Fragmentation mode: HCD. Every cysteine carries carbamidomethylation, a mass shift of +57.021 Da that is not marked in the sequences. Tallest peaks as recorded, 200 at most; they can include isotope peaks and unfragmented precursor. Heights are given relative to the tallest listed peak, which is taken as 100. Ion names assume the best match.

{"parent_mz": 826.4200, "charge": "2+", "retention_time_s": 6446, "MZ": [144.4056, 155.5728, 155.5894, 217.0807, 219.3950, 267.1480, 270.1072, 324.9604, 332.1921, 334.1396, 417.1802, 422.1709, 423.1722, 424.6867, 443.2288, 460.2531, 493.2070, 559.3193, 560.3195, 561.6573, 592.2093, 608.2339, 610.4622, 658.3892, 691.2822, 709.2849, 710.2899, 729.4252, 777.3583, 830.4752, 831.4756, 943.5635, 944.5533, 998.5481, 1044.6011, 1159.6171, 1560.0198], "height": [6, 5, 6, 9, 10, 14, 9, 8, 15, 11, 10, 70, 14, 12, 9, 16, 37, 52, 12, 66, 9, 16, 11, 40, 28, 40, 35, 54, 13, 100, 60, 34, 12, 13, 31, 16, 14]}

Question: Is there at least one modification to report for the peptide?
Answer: Yes; cyclisation to pyroglutamate on the N-terminus.

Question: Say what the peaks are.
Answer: 332.1921 (y_3); 460.2531 (y_4); 559.3193 (y_5); 658.3892 (y_6); 729.4252 (y_7); 830.4752 (y_8); 943.5635 (y_9); 1044.6011 (y_10); 1159.6171 (y_11); 422.1709 (b_3); 493.2070 (b_4); 608.2339 (b_5); 709.2849 (b_6); 443.2288 (y_4-NH3); 217.0807 (int. DT); 334.1396 (int. FAD); 423.1722 (b_3 iso1); 560.3195 (y_5 iso1); 710.2899 (b_6 iso1); 831.4756 (y_8 iso1)

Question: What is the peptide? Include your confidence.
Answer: [Gln->pyro-Glu]-QYFADTLTAVVQNAK
Assignment confidence: confident

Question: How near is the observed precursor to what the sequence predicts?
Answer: The deviation from the calculated m/z of 826.4199 is +0.1 ppm.

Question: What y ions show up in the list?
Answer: y3, y4, y5, y6, y7, y8, y9, y10 and y11.